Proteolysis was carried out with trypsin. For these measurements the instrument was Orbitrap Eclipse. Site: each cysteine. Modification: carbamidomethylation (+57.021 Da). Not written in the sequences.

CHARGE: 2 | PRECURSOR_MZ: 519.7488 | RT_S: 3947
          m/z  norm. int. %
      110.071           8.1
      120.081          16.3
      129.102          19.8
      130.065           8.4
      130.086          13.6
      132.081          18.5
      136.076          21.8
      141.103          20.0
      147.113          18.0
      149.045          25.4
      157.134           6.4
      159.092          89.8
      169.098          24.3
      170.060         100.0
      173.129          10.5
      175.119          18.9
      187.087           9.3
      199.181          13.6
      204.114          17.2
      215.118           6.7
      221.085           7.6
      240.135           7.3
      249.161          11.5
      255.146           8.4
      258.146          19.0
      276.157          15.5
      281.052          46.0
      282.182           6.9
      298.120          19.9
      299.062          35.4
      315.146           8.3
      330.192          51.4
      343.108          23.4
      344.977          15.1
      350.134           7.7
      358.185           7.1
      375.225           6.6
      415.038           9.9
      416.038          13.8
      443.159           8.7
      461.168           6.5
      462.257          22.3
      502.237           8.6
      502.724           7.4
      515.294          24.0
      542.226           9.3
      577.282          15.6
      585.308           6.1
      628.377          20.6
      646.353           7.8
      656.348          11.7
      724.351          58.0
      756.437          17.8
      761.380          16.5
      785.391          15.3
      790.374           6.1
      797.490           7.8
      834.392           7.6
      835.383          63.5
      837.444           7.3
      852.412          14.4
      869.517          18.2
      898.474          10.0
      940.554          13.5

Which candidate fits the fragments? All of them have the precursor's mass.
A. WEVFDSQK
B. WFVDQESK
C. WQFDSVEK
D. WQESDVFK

C fits best.

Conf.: 0.99
Peaks accounted for: y_1 147.113; y_2 276.157; y_3 375.225; y_4 462.257; y_5 577.282; y_6 724.351; y_7 852.412; b_2 315.146; y_1-H2O 129.102; y_1-NH3 130.086; y_2-H2O 258.146; y_7-NH3 835.383; b_2-NH3 298.120; int(FDS) 350.134; immonium F 120.081; immonium W 159.092
Further peaks fit a co-eluting peptide: ILSTGGMLEAAHTTR (3+, m/z 519.94): y_1 175.119; y_5 585.308; y_6 656.348; y_7 785.391; y_8 898.474